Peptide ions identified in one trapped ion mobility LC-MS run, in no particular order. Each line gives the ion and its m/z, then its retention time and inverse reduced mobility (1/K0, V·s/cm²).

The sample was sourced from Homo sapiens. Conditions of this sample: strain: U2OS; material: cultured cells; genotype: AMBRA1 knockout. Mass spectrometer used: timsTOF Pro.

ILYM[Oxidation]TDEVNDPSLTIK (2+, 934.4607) RT 21.1 min; 1/K0 = 1.138
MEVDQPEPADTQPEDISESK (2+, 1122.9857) RT 14.8 min; 1/K0 = 1.205
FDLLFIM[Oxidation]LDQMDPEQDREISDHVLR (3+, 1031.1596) RT 33.9 min; 1/K0 = 1.101
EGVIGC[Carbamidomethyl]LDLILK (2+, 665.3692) RT 30.6 min; 1/K0 = 0.978
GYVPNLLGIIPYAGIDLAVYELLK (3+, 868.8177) RT 47.0 min; 1/K0 = 1.100
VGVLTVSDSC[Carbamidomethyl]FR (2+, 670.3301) RT 19.5 min; 1/K0 = 0.984
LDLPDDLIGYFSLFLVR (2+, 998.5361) RT 47.0 min; 1/K0 = 1.195
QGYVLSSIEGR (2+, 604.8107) RT 16.8 min; 1/K0 = 0.932
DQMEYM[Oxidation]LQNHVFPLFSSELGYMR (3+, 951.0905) RT 34.0 min; 1/K0 = 1.019
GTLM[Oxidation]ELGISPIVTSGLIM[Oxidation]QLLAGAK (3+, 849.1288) RT 43.7 min; 1/K0 = 1.110
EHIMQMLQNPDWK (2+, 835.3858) RT 21.2 min; 1/K0 = 1.066
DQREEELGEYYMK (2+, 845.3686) RT 15.7 min; 1/K0 = 1.076
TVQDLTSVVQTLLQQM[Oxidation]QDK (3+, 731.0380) RT 35.3 min; 1/K0 = 0.971
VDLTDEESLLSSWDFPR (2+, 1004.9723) RT 33.1 min; 1/K0 = 1.178
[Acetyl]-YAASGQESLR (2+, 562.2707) RT 26.3 min; 1/K0 = 0.899
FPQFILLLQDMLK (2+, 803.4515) RT 44.9 min; 1/K0 = 1.100
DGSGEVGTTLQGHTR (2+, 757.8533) RT 7.8 min; 1/K0 = 1.044
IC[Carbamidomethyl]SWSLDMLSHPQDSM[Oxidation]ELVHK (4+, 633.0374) RT 23.7 min; 1/K0 = 0.883
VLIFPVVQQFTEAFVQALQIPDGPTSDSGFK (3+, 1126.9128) RT 47.1 min; 1/K0 = 1.122
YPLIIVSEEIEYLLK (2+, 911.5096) RT 41.5 min; 1/K0 = 1.159
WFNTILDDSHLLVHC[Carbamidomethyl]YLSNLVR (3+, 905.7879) RT 36.6 min; 1/K0 = 1.082
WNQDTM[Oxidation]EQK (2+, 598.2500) RT 0.1 min; 1/K0 = 0.899
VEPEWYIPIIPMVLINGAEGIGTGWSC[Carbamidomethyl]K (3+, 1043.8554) RT 46.8 min; 1/K0 = 1.103
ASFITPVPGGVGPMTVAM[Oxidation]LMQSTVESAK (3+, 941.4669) RT 39.3 min; 1/K0 = 1.018
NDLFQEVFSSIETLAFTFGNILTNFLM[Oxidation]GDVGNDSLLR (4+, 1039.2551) RT 47.8 min; 1/K0 = 1.188
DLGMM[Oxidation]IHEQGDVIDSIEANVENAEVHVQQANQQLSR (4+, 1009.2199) RT 36.7 min; 1/K0 = 1.174
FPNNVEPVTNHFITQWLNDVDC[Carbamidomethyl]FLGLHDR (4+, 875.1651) RT 43.4 min; 1/K0 = 0.988
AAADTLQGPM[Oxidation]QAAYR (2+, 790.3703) RT 11.7 min; 1/K0 = 1.028
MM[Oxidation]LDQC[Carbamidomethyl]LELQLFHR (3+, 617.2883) RT 27.1 min; 1/K0 = 0.889
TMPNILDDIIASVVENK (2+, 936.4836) RT 43.2 min; 1/K0 = 1.156
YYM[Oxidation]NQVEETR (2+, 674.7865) RT 7.2 min; 1/K0 = 0.967
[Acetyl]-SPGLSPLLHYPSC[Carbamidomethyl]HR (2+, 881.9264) RT 14.9 min; 1/K0 = 1.106
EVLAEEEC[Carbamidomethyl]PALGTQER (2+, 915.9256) RT 16.1 min; 1/K0 = 1.115
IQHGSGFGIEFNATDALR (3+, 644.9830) RT 22.6 min; 1/K0 = 0.868
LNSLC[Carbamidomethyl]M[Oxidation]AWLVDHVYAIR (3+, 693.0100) RT 27.9 min; 1/K0 = 0.960
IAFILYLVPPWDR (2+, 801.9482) RT 39.5 min; 1/K0 = 1.037
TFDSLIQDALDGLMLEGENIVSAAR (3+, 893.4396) RT 47.1 min; 1/K0 = 1.107
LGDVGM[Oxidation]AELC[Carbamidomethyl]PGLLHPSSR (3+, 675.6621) RT 20.7 min; 1/K0 = 0.942
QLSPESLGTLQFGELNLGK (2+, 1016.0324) RT 30.1 min; 1/K0 = 1.203
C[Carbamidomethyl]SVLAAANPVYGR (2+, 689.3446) RT 17.2 min; 1/K0 = 0.973
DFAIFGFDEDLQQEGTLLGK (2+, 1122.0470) RT 36.0 min; 1/K0 = 1.257
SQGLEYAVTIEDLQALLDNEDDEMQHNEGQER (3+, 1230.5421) RT 36.3 min; 1/K0 = 1.133
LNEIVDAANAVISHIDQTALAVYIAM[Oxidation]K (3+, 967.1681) RT 43.4 min; 1/K0 = 1.056
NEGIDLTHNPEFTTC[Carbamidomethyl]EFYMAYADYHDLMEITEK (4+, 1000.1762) RT 36.0 min; 1/K0 = 1.119
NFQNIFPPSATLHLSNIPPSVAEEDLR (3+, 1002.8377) RT 30.7 min; 1/K0 = 1.077
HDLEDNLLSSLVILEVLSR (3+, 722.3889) RT 43.9 min; 1/K0 = 0.991
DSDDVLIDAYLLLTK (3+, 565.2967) RT 39.9 min; 1/K0 = 0.883
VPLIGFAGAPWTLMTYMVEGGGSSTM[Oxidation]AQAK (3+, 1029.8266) RT 42.4 min; 1/K0 = 1.201
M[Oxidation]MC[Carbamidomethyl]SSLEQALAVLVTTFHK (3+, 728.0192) RT 40.2 min; 1/K0 = 0.995
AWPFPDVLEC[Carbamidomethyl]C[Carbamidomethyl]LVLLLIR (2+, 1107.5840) RT 47.0 min; 1/K0 = 1.258
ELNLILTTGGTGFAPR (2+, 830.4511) RT 26.6 min; 1/K0 = 1.196
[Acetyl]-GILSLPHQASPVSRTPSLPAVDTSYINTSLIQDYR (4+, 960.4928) RT 42.2 min; 1/K0 = 1.135
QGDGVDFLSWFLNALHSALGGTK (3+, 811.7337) RT 47.0 min; 1/K0 = 1.028
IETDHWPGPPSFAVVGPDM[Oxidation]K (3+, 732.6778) RT 23.7 min; 1/K0 = 0.913
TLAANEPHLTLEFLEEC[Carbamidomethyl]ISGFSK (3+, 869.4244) RT 36.1 min; 1/K0 = 1.080
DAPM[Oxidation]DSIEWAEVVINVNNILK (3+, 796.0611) RT 40.7 min; 1/K0 = 1.041
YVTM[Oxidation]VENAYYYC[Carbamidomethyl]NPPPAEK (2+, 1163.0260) RT 17.8 min; 1/K0 = 1.239
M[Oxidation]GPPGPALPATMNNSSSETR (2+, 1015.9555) RT 18.1 min; 1/K0 = 1.198
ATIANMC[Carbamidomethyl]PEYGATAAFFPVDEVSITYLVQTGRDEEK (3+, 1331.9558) RT 36.3 min; 1/K0 = 1.232
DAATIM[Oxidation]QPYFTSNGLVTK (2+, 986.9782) RT 21.8 min; 1/K0 = 1.173
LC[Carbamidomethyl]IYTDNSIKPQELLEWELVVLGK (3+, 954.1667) RT 38.7 min; 1/K0 = 1.059
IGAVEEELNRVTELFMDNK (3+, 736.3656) RT 34.9 min; 1/K0 = 0.905
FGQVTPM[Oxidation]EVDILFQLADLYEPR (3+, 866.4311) RT 42.7 min; 1/K0 = 1.082
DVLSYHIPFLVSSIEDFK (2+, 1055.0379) RT 36.2 min; 1/K0 = 1.261
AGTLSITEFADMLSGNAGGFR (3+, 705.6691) RT 36.3 min; 1/K0 = 0.959
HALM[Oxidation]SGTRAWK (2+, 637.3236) RT 14.2 min; 1/K0 = 0.955
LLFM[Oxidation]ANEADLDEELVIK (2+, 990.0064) RT 29.4 min; 1/K0 = 1.213
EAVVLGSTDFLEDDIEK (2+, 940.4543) RT 26.2 min; 1/K0 = 1.152